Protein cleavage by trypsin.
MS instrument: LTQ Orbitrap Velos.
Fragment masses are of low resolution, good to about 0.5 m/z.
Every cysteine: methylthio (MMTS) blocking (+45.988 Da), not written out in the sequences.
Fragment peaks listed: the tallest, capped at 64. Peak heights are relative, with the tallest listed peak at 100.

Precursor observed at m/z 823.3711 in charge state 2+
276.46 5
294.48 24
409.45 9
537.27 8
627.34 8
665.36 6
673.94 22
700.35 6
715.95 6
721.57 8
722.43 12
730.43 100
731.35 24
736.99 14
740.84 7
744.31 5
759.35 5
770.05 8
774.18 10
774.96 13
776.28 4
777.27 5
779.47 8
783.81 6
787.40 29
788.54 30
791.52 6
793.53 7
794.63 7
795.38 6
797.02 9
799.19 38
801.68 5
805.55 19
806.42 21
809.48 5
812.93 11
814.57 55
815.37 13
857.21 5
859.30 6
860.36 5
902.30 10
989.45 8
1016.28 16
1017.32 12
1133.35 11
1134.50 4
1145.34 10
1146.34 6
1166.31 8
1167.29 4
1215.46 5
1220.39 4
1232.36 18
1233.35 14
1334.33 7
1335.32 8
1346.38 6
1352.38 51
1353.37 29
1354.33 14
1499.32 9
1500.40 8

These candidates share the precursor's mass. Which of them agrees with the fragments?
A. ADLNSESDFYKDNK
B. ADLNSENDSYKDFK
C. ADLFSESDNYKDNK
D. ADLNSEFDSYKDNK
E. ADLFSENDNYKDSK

Best fit: B

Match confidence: 0.99
Identified fragments:
537.27 y4
700.35 y5
787.40 y6
902.30 y7
1016.28 y8
1145.34 y9
1232.36 y10
1346.38 y11
673.94 y11++
730.43 y12++
744.31 b7
859.30 b8
1352.38 b12
1499.32 b13
1215.46 y10-NH3
1220.39 b11-NH3
1334.33 b12-H2O
1335.32 b12-NH3
814.57 p-H2O++
1017.32 y8 iso1
1146.34 y9 iso1
1233.35 y10 iso1
1353.37 b12 iso1
1500.40 b13 iso1